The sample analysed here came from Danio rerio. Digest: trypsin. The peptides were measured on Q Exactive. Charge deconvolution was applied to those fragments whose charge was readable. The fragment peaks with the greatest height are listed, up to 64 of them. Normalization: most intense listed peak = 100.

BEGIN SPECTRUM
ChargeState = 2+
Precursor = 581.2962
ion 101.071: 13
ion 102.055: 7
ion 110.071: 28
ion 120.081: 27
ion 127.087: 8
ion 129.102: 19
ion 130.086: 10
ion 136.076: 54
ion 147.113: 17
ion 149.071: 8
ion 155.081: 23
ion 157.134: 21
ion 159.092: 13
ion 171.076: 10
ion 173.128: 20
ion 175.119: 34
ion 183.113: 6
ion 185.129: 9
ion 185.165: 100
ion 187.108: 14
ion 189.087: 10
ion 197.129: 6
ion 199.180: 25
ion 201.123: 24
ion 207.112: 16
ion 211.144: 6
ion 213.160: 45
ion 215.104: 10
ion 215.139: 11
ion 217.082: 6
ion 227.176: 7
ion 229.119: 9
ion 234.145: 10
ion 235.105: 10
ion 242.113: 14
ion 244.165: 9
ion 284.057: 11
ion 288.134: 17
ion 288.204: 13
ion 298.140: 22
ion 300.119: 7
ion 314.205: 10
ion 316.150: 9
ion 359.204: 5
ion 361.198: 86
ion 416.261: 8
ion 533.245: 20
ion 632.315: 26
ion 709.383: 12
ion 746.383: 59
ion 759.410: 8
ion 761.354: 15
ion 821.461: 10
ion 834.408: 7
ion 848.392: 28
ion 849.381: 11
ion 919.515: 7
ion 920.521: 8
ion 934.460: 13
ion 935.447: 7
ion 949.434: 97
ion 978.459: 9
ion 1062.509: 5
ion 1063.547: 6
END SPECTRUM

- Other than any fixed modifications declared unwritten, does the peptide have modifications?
  No, none to report.

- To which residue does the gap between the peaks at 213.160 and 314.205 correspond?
  gap=101.045; residue=threonine (T); residue mass=101.048

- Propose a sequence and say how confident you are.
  {"VLTSEVGDWR": 0.99}

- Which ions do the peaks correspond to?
  185.165 is a2+, 949.434 is y8+, 361.198 is y2+, 213.160 is b2+, 175.119 is y1+, 848.392 is y7+, 632.315 is y5+, 201.123 is internal-EV-CO, 298.140 is internal-SEV-H2O, 533.245 is y4+, 761.354 is y6+, 159.092 is immonium W, 215.139 is internal-LT, 189.087 is internal-TS, 314.205 is b3+, 171.076 is internal-TS-H2O, 316.150 is internal-SEV, 229.119 is internal-EV, 102.055 is immonium E, 217.082 is internal-SE, 197.129 is internal-LT-H2O, 1062.509 is y9+

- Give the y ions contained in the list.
  y1, y2, y4, y5, y6, y7, y8 and y9.

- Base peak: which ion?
  m/z 185.165 corresponds to a2+, i.e. the first 2 residues (VL), charge 1+, minus CO.

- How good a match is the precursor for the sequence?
  The calculated m/z is 581.2986, so the error is -4.1 ppm.

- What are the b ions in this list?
  b2 and b3.